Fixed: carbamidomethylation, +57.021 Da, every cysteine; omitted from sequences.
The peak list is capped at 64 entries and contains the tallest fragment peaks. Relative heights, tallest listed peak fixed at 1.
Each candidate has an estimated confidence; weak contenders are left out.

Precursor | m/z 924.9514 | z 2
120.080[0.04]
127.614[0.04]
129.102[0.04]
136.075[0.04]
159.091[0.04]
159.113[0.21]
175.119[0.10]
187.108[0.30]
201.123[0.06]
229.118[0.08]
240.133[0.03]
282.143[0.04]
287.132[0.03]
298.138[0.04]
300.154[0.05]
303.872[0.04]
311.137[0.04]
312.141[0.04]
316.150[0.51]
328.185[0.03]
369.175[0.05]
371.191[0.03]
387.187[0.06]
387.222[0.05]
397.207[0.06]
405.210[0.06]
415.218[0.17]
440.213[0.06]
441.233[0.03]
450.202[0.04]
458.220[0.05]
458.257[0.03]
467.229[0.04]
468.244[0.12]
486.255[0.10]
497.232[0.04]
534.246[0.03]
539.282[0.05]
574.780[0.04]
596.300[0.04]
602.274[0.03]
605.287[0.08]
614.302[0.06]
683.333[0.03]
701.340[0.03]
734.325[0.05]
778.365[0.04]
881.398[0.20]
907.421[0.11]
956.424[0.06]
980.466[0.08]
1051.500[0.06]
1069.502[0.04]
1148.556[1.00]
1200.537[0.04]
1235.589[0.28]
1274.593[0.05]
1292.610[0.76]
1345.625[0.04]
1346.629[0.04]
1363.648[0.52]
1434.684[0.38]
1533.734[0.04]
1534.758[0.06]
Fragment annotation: 175.12 y1+; 405.21 y3+; 534.25 y4+; 605.29 y5+; 734.33 y6+; 881.40 y7+; 980.47 y8+; 1051.50 y9+; 1148.56 y10+; 574.78 y10++; 1235.59 y11+; 1292.61 y12+; 1363.65 y13+; 1434.68 y14+; 187.11 b2+; 316.15 b3+; 415.22 b4+; 486.26 b5+; 701.34 b8+; 287.13 y2-NH3+; 1274.59 y12-H2O+; 1345.63 y13-H2O+; 1346.63 y13-NH3+; 298.14 b3-H2O+; 397.21 b4-H2O+; 468.24 b5-H2O+; 539.28 b6-H2O+; 596.30 b7-H2O+; 683.33 b8-H2O+; 159.11 a2+; 387.22 a4+; 458.26 a5+; 201.12 int(VE-CO); 229.12 int(VE); 282.14 int(EVA-H2O); 300.15 int(EVA); 328.19 int(VEV); 371.19 int(EVAA); 120.08 immonium F
Top hit: SVEVAAGSPAVFEAETER
Conf.: very strong
Precursor mass error: -1.0 ppm
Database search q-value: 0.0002
Source protein: Myosin-binding protein C, cardiac-type (MYBPC3, Q14896)
Taxon: Homo sapiens
Observed mass: 1847.888 Da

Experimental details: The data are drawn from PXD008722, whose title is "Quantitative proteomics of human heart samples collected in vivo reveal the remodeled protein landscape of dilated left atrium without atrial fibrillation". Sample origin: Homo sapiens. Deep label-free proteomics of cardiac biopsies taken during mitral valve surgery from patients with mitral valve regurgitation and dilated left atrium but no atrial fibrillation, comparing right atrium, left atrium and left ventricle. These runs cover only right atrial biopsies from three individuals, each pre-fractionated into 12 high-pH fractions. The sample: material: right atrium biopsy; clinical group: mitral valve regurgitation; fraction: 6. The protein sample was treated with trypsin for digestion. Instrument: Q Exactive (fragmentation by HCD).